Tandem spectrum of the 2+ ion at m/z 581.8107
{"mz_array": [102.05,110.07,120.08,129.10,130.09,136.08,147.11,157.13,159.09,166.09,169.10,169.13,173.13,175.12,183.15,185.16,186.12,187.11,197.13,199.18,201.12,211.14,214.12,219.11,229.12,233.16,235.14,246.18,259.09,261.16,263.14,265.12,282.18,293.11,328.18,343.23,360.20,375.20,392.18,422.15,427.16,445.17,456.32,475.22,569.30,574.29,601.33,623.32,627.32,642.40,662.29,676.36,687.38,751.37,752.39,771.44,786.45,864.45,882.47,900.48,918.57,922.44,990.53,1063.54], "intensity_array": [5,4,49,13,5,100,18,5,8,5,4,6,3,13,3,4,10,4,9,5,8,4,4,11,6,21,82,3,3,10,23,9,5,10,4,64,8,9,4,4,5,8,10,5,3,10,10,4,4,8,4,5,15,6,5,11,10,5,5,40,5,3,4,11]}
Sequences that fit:
#1 VYEEWLPVK: 0.99
Precursor mass error: -0.1 ppm | Explained intensity: 62% | Backbone bonds with an ion: 8 of 8 | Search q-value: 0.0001 | Order not shown by the fragments: none
Labelled peaks:
m/z 147.11: y1
m/z 246.18: y2
m/z 343.23: y3
m/z 456.32: y4
m/z 642.40: y5
m/z 771.44: y6
m/z 900.48: y7
m/z 1063.54: y8
m/z 263.14: b2
m/z 392.18: b3
m/z 129.10: y1-18
m/z 130.09: y1-17
m/z 882.47: y7-18
m/z 235.14: a2
m/z 169.13: PV-28 internal
m/z 183.15: LP-28 internal
m/z 197.13: PV internal
m/z 211.14: LP internal
m/z 259.09: EE internal
m/z 265.12: YE-28 internal
m/z 293.11: YE internal
m/z 422.15: YEE internal
m/z 427.16: EEW-18 internal
m/z 445.17: EEW internal
m/z 102.05: E immonium
m/z 136.08: Y immonium
m/z 159.09: W immonium

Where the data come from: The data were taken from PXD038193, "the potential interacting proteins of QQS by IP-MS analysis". Species sampled: Arabidopsis thaliana. Recorded for this sample: material: anthers; time: flower stage 12-15; genotype: QQS overexpression (35S:QQS-GFP); extract: anti-GFP immunoprecipitation. The proteins were cleaved with trypsin. Fragmentation: HCD; instrument: LTQ.